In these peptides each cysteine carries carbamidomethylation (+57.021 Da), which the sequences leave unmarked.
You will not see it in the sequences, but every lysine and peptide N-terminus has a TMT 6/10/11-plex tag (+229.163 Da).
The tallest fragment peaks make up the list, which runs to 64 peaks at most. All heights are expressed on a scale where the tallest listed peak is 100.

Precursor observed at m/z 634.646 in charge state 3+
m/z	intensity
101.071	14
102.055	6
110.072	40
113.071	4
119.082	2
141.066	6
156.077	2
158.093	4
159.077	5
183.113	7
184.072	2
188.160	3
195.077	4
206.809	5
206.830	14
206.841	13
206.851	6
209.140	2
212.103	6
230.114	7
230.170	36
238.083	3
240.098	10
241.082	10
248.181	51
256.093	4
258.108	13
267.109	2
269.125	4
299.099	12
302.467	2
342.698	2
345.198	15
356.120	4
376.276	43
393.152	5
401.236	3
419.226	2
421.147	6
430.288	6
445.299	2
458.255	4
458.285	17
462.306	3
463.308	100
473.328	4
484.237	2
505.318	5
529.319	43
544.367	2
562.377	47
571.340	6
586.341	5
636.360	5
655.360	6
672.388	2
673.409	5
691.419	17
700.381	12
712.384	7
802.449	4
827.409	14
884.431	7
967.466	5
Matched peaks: {"101.071": "Q immonium", "102.055": "E immonium", "141.066": "int. GT-H2O", "159.077": "int. GT", "212.103": "int. TQ-H2O", "230.114": "int. TQ", "230.170": "whole tag", "240.098": "int. QE-H2O", "258.108": "int. QE", "345.198": "b1", "376.276": "y1", "401.236": "y5-H2O^2", "430.288": "a2", "445.299": "y2-H2O", "458.285": "b2", "463.308": "y2", "529.319": "b3", "544.367": "y3-H2O", "562.377": "y3", "586.341": "b4", "655.360": "b5-H3PO4", "673.409": "y4-H2O", "691.419": "y4", "712.384": "b6-H3PO4", "802.449": "y5-NH3", "827.409": "b7-H3PO4", "884.431": "b8-H3PO4"}
Potential peptides:
* DIAGS[+79.9663]GDGTQEVSK - 99%
Chemical formula: C70[13C]8H131N18[15N]2O32P
Cleavages seen: 8 of 13
Source protein: SAFB-like transcription modulator (SLTM, Q9NWH9)
Position in protein: 197-210
Species: Homo sapiens

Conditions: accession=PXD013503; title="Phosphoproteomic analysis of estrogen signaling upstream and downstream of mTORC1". Biological source: Homo sapiens. The sample: strain: MCF-7; material: cells; mixed conditions: estrogen; estrogen plus rapamycin. For these measurements the instrument was Q Exactive.